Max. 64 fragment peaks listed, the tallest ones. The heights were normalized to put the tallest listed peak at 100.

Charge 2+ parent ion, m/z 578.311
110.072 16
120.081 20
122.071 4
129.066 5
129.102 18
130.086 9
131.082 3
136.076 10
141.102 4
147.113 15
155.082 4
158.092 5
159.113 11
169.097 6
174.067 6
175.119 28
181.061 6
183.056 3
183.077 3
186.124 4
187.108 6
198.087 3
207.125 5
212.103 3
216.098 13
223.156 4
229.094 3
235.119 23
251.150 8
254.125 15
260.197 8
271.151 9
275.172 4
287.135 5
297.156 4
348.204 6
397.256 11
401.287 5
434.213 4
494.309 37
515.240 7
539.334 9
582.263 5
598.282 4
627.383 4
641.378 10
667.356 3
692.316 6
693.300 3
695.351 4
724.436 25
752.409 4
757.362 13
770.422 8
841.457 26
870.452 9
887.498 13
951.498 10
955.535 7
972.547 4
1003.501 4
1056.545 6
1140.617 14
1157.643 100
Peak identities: 147.113 is y1, 260.197 is y2, 397.256 is y3, 494.309 is y4, 641.378 is y5, 770.422 is y6, 841.457 is y7, 1056.545 is y9, 187.108 is b2, 129.102 is y1-H2O, 130.086 is y1-NH3, 752.409 is y6-H2O, 951.498 is y8-H2O, 169.097 is b2-H2O, 297.156 is b3-H2O, 159.113 is a2, 287.135 is internal-SQA, 348.204 is internal-PHI, 110.072 is imm(H), 120.081 is imm(F)
Top hit: VSQAEFPHIK
Confidence: confident, 99%
PTMs: none | Calculated monoisotopic mass: 1154.6084 Da | Intensity explained: 36% | Cleavages seen: 9 of 9 | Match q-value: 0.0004 | Measured neutral mass: 1154.607 Da | Residues the ladder does not order: none

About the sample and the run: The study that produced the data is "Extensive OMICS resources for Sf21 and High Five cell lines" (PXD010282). The study's record names Spodoptera frugiperda and Trichoplusia ni. The protease used was trypsin. The software merged each recognised isotope cluster into one peak at charge 1.